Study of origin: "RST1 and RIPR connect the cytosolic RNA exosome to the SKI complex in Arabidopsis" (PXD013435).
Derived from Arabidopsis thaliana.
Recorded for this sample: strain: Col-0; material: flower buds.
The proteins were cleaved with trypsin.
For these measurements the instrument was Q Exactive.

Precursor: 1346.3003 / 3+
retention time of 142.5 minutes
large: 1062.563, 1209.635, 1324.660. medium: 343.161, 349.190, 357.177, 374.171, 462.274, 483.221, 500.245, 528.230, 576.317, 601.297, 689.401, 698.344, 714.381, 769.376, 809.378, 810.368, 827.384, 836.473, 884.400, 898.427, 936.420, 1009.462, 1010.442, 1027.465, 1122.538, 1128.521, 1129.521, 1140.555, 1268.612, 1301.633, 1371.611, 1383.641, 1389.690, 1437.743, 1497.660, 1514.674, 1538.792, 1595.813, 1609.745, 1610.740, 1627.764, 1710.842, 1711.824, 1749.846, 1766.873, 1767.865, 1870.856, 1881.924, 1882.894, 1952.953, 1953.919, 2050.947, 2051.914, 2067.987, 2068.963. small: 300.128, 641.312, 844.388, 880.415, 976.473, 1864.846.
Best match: SLGQNPTEAELQDMINEVDADGNGTIDFPEFLNLMAK
Confidence: 0.99
Next best: nothing close
Calculated monoisotopic mass: 4035.8718 Da | Mass error: +1.8 ppm | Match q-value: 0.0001 | Observed mass: 4035.879 Da | Order not shown by the fragments: S1-N5, P6-T7, N16-E17, G22-N23, P29-E30, M35-K37
Assignments: y_3+ +MAK = 349.190 | y_4+ +L = 462.274 | y_5+ +N = 576.317 | y_6+ +L = 689.401 | y_7+ +F = 836.473 | y_9+ +PE = 1062.563 | y_10+ +F = 1209.635 | y_11+ +D = 1324.660 | y_12+ +I = 1437.743 | y_13+ +T = 1538.792 | y_14+ +G = 1595.813 | y_16+ +GN = 1766.873 | y_17+ +D = 1881.924 | y_18+ +A = 1952.953 | y_19+ +D = 2067.987 | b_5+ = 500.245 | b_7+ +PT = 698.344 | b_8+ +E = 827.384 | b_9+ +A = 898.427 | b_10+ +E = 1027.465 | b_11+ +L = 1140.555 | b_12+ +Q = 1268.612 | b_13+ +D = 1383.641 | b_14+ +M = 1514.674 | b_15+ +I = 1627.764 | b_17+ +NE = 1870.856 | y_16-NH3+ = 1749.846 | y_19-NH3+ = 2050.947 | b_5-NH3+ = 483.221 | b_8-H2O+ = 809.378 | b_8-NH3+ = 810.368 | b_9-H2O+ = 880.415 | b_10-H2O+ = 1009.462 | b_10-NH3+ = 1010.442 | b_11-H2O+ = 1122.538 | b_14-NH3+ = 1497.660 | b_15-H2O+ = 1609.745 | b_15-NH3+ = 1610.740 | internal-GQN = 300.128 | internal-NEV = 343.161 | internal-LQD = 357.177 | internal-FPE = 374.171 | internal-PTEAE = 528.230 | internal-PEFLN = 601.297 | internal-PTEAEL = 641.312 | internal-PEFLNL = 714.381